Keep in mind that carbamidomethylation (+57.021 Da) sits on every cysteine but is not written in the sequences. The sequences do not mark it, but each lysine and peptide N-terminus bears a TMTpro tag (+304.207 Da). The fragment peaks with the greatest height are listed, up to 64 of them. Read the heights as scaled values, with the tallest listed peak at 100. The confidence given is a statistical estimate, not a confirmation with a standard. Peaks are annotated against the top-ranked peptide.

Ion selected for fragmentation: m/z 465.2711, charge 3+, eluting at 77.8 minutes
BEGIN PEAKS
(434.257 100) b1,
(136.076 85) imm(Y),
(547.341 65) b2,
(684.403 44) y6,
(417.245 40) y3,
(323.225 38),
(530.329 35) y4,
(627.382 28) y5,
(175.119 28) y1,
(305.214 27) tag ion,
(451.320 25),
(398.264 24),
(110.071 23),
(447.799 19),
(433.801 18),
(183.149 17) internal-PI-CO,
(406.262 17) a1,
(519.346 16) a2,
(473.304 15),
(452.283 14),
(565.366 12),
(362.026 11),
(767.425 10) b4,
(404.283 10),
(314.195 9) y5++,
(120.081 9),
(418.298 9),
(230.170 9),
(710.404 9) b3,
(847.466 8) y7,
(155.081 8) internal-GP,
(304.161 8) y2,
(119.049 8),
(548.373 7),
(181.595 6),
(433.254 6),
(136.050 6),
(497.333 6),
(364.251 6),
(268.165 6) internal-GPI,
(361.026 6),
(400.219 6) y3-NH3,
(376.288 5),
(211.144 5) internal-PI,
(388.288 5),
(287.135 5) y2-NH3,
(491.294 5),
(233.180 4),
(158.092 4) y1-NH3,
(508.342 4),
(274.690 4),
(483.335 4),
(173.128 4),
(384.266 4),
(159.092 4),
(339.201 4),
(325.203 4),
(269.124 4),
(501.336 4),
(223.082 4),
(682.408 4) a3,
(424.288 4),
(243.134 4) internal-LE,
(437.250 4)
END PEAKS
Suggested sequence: EIYGPILER
Chance of being right: 0.99
Chemical formula: C58[13C]7H105N13[15N]2O18
Error: -1.6 ppm
Intensity explained: 62%
Backbone bonds with an ion: 8 of 8
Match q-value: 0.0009
From protein: Alpha-aminoadipic semialdehyde synthase, mitochondrial (Aass, Q99K67)
Position in protein: 902-910
Species: Mus musculus
Precursor neutral mass: 1392.791 Da
Order taken from the database: none

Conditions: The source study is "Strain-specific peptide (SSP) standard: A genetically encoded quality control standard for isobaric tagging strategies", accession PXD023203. The sample under study is from Mus musculus. Recorded for this sample: material: liver; mixed channels: liver from 8 mouse strains (129S1/SvImJ, A/J, C57BL/6J, CAST/EiJ, NOD/ShiLtJ, NZO/HlLtJ, PWK/PhJ, WSB/EiJ). Proteins were subjected to digestion with trypsin. MS2 spectra: HCD, acquired on Orbitrap Eclipse.